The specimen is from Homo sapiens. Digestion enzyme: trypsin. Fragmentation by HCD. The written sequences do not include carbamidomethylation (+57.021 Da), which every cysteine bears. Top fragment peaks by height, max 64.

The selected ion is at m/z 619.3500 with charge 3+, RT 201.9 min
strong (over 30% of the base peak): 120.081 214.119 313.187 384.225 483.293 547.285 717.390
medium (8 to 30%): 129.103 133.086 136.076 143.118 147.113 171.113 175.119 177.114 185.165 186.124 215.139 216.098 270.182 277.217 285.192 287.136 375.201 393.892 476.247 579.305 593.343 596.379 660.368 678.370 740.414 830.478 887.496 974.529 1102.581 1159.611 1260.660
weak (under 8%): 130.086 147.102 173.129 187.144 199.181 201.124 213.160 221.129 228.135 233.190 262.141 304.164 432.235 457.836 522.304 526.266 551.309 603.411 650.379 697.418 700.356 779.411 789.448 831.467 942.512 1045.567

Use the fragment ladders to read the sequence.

The precursor at m/z 619.3500 with charge 3+ has a neutral mass of 1855.028 Da.

y ladder, starting at 19.018 for water plus a proton, read from the C-terminus:
y1 175.119: +156.101 = R
y2 304.164: +129.045 = E
y3 375.201: +71.037 = A
y4 476.247: +101.046 = T
y5 547.285: +71.038 = A
y6 660.368: +113.083 = L/I
y7 717.390: +57.022 = G
y8 830.478: +113.088 = L/I
y9 887.496: +57.018 = G
y10 974.529: +87.033 = S
y11 1045.567: +71.038 = A
y12 1102.581: +57.014 = G
y13 1159.611: +57.030 = G
y14 1260.660: +101.049 = T
Subtracting the last y ion from MH+: 595.38 = a stretch of undetermined residues

b ladder from the N-terminus, baseline proton = 1.007:
b2 214.119: +213.112 = a gap that may be G + R, or N + V (this step gives no order)
b3 313.187: +99.068 = V
b4 384.225: +71.038 = A
b5 483.293: +99.068 = V
b6 596.379: +113.086 = L/I

From these steps alone: (213.112 Da)VAVLTGGASGLGLATAER. Read L as L or I.

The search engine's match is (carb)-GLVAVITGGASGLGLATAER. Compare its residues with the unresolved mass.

Gap 213.112 -> (carb)-GL (213.111)
Whole peptide: calculated 1855.016 Da, measured 1855.028.

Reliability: probable
Peak annotations: y7 = 717.390; b3 = 313.187; b4 = 384.225; b2 = 214.119; y5 = 547.285; b5 = 483.293; y4 = 476.247; y10 = 974.529; y1 = 175.119; y13 = 1159.611; y9 = 887.496; y14 = 1260.660; y6 = 660.368; a3 = 285.192; y8 = 830.478; internal VA-28 = 143.118; internal VA = 171.113; a2 = 186.124; y15-18^2+ = 678.370; internal LV-28 = 185.165; internal IT = 215.139; internal TGG = 216.098; b6 = 596.379; y12 = 1102.581; y3 = 375.201; y2-17 = 287.136; internal VAV = 270.182; y11 = 1045.567; y2 = 304.164; internal IT-28 = 187.144; internal GLG = 228.135; internal LV = 213.160